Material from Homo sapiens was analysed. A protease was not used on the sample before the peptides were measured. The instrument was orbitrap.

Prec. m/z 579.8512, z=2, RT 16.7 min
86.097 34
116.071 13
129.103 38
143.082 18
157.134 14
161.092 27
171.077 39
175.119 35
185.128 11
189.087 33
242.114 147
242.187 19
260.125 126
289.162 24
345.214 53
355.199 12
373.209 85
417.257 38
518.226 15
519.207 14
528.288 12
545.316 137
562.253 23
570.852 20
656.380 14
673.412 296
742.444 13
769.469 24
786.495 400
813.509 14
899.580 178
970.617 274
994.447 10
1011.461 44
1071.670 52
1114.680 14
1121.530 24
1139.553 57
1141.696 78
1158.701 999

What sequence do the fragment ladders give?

Neutral mass 1157.688 Da (precursor m/z 579.8512, 2+).

y series read C-terminus first; origin at water plus a proton (19.018):
y1 175.119: +156.101 = R
y2 289.162: +114.043 = N
y3 417.257: +128.095 = K
y4 545.316: +128.059 = Q
y5 673.412: +128.096 = K
y6 786.495: +113.083 = L/I
y7 899.580: +113.085 = L/I
y8 970.617: +71.037 = A
y9 1071.670: +101.053 = T
Step from the final y ion to the whole peptide (MH+): 87.03 = S

b series, N-terminal residue first, counted from a proton (1.007):
b2 189.087: +188.080 = a gap (could be G + M, or S + T, in either order)
b3 260.125: +71.038 = A
b4 373.209: +113.084 = L/I
b? 742.444: +369.235 = a gap, not read here
Remainder from the last b ion to MH+ minus water: 398.24 = a gap, not read here

The matching sequence is STAILKQKNR, which has a calculated mass of 1157.688 Da. The masses do not tell L from I, so that choice is not read from the ladders.

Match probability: 99%
Ions assigned: 86.097 (immonium L/I); 157.134 (AI-CO internal); 161.092 (a2+); 171.077 (b2-H2O+); 175.119 (y1+); 185.128 (AI internal); 189.087 (b2+); 242.114 (b3-H2O+); 242.187 (LK internal); 260.125 (b3+); 289.162 (y2+); 345.214 (a4+); 355.199 (b4-H2O+); 373.209 (b4+); 417.257 (y3+); 528.288 (y4-NH3+); 545.316 (y4+); 570.852 (parent-H2O++); 656.380 (y5-NH3+); 673.412 (y5+); 742.444 (b7+); 769.469 (y6-NH3+); 786.495 (y6+); 899.580 (y7+); 970.617 (y8+); 1071.670 (y9+); 1158.701 (parent+)